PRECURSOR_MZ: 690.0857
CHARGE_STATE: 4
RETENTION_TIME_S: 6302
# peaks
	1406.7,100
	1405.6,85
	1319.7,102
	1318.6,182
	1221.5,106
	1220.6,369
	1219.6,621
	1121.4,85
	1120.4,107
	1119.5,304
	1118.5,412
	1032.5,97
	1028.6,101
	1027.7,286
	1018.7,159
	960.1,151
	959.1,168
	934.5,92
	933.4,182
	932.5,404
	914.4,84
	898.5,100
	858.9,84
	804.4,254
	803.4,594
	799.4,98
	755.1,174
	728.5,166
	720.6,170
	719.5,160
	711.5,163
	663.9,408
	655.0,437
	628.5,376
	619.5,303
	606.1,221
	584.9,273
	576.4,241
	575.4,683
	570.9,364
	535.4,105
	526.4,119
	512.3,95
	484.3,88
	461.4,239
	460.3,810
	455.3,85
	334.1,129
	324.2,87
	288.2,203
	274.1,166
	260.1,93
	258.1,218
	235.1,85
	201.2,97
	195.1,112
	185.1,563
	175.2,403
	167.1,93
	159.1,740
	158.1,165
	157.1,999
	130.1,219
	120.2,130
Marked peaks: 120.2 immonium F, 157.1 y1-H2O or a2, 159.1 immonium W, 167.1 b2-H2O, 175.2 y1, 185.1 b2, 274.1 y2, 288.2 y4²⁺, 460.3 y3, 461.4 y3+i, 575.4 y4, 576.4 y4+i, 711.5 b13-H2O²⁺, 720.6 b13²⁺, 728.5 b19³⁺, 803.4 y6, 804.4 y6+i, 898.5 b8, 914.4 y7-H2O, 932.5 y7, 933.4 y7+i, 959.1 y16²⁺, 1018.7 y17-H2O²⁺, 1027.7 y17²⁺, 1118.5 y8, 1119.5 y8+i, 1219.6 y9, 1220.6 y9+i, 1318.6 y10, 1319.7 y10+i, 1405.6 y11
Suggested sequence: LAADFWHGLFGHSVTWEDIDWVR
Confidence: firm
Close rivals: n/a
Mods: none | Calculated mass: 2756.3136 Da | Precursor error: +0.0 ppm | Share of listed intensity explained: 65% | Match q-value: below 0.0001 | Source protein: L-lactate 2-monooxygenase (MSMEI_3870, I7FNP4) | Location: 235-257 | Species: Mycolicibacterium smegmatis | Observed mass: 2756.314 Da | Order not shown by the fragments: L1-A2, A3-W6, L9-H12, D18-I19

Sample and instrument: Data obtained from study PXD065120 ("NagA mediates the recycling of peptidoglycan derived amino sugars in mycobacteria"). The sample under study is from Mycolicibacterium smegmatis. The sample: material: whole cells; medium: Middlebrook 7H9; time: mid-exponential phase (OD600 0.8); genotype: nagA deletion mutant. The protease used was trypsin. Acquisition was done on Orbitrap Fusion. Expect fragment mass errors of up to 0.5 m/z.